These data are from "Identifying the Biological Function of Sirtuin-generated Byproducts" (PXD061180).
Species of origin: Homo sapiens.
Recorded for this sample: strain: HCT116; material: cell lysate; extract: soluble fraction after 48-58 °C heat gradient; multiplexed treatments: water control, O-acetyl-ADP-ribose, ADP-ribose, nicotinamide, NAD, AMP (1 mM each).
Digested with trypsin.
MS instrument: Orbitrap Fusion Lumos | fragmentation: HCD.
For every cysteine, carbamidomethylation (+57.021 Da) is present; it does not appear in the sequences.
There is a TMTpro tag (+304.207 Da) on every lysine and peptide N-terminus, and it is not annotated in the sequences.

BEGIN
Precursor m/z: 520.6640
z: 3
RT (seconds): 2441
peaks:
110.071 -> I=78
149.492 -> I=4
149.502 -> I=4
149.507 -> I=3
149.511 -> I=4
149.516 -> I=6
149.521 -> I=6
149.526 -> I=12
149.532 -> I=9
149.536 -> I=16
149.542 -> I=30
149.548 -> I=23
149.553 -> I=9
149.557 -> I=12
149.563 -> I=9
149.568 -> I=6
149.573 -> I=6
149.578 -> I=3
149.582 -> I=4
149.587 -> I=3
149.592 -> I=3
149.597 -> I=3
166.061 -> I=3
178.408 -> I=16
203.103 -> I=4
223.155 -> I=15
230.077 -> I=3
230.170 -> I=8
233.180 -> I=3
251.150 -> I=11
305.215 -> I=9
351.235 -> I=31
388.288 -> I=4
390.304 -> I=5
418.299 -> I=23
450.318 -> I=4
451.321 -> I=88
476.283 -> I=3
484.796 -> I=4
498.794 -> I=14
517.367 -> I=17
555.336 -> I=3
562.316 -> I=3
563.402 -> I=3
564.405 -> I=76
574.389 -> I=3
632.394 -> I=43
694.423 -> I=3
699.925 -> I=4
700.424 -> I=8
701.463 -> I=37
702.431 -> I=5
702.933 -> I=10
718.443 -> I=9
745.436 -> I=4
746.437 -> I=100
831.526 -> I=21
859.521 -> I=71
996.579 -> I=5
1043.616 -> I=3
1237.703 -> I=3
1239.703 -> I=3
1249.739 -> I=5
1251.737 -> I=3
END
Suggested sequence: LVDNIHIK (99%)
Modified residues: only the fixed ones | Chemical formula: C59[13C]14H124N14[15N]4O18 | Mass error: +0.6 ppm | Intensity explained: 70% | Cleavages seen: 7 of 7 | Protein match: Ubiquitin carboxyl-terminal hydrolase 34 (USP34, Q70CQ2) | Residues: 1741-1748 | Precursor neutral mass: 1558.970 Da | Order not shown by the fragments: none
Assignments: 110.071 immonium H | 223.155 int IH-CO | 230.077 int DN | 251.150 int IH | 305.215 tag ion | 351.235 y3^2 | 390.304 a1 | 418.299 b1 | 451.321 y1 | 498.794 b6^2 | 517.367 b2 | 555.336 b7^2 | 564.405 y2 | 632.394 b3 | 701.463 y3 | 718.443 a4 | 746.437 b4 | 831.526 a5 | 859.521 b5 | 996.579 b6 | 1043.616 y6